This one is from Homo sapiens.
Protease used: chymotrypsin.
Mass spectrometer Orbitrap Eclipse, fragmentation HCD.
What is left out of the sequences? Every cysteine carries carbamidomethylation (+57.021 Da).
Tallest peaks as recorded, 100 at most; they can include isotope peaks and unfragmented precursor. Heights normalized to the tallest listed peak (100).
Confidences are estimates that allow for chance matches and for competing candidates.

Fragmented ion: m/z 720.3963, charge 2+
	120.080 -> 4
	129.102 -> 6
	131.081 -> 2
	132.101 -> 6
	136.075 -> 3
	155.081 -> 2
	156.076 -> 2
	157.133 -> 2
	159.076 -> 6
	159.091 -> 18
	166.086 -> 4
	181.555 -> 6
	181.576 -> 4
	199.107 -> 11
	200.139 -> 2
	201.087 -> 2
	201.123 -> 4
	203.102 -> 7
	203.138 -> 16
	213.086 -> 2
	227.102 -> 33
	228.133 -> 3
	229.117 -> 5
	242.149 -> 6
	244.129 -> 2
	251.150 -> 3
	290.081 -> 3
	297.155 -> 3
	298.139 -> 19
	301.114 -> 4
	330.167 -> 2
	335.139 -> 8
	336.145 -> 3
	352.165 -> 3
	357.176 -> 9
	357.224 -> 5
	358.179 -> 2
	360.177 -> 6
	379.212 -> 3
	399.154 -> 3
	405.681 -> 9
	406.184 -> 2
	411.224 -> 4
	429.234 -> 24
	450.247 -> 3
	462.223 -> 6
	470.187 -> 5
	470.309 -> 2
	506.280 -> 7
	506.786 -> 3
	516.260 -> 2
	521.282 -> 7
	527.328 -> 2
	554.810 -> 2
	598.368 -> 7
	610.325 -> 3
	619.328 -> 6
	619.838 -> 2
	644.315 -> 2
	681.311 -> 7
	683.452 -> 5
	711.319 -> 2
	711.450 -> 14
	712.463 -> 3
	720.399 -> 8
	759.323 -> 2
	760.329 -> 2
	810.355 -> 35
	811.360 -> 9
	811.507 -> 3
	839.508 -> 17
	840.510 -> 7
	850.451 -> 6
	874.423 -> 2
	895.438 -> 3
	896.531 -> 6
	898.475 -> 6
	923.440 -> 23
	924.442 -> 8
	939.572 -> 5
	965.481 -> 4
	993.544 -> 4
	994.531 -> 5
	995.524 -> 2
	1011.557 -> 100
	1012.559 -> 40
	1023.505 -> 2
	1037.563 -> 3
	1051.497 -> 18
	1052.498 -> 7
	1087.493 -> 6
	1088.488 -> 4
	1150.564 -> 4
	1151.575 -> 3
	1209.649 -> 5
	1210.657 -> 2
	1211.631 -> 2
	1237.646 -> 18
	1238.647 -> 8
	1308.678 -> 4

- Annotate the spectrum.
  132.101 is y1 +L, 203.138 is y2 +A, 429.234 is y4 +PE, 201.123 is b2 +LS, 357.224 is b3 +R, 470.309 is b4 +L, 527.328 is b5 +G, 598.368 is b6 +A, 711.450 is b7 +L, 839.508 is b8 +Q, 896.531 is b9 +G, 1011.557 is b10 +D, 506.280 is b10²⁺, 554.810 is b11²⁺ +P, 1237.646 is b12 +E, 619.328 is b12²⁺, 1308.678 is b13 +A, 411.224 is y4-H2O, 993.544 is b10-H2O, 994.531 is b10-NH3, 610.325 is b12-H2O²⁺, 683.452 is a7, 1209.649 is a12, 720.399 is prec²⁺, 242.149 is int(LGA), 298.139 is int(PEA), 301.114 is int(QGD), 506.786 is b10²⁺ iso1, 840.510 is b8 iso1, 1012.559 is b10 iso1, 1210.657 is a12 iso1, 1238.647 is b12 iso1

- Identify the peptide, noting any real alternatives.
  LSRLGALQGDPEAL
Chance of being right: 99%
Another precursor seems to contribute: HLQAACEIQVSAL [z=2] - 251.150 is b2, 450.247 is b4, 521.282 is b5, 681.311 is b6, 810.355 is b7, 923.440 is b8, 1051.497 is b9, 1150.564 is b10